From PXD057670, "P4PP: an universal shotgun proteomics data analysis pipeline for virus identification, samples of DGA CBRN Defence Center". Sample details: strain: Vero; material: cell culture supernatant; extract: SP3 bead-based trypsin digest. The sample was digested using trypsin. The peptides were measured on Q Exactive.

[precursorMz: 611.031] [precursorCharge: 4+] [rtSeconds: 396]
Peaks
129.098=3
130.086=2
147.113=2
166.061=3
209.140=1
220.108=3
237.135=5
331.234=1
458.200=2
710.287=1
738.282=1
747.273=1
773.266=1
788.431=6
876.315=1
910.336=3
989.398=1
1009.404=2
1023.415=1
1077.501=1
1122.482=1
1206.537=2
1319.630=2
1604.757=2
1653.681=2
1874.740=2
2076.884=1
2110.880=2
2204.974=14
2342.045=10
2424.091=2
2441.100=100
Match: VHKECCHGDLLECADDRADLAK [high, 99%]
Mods: none; Elemental formula: C99H161N31O35S3; Monoisotopic mass: 2440.0933 Da; Bonds covered: 11 of 21; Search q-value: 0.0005
Identified fragments: {"y1-NH3": 130.086, "y1": 147.113, "a2": 209.140, "b2": 237.135, "y3": 331.234, "internal-ADDR": 458.200, "y7": 788.431, "b9": 1009.404, "y10": 1077.501, "b10": 1122.482, "y11": 1206.537, "y12": 1319.630, "y15": 1604.757, "b15": 1653.681, "y19": 2076.884, "b19": 2110.880, "y20": 2204.974, "y21": 2342.045, "precursor": 2441.100}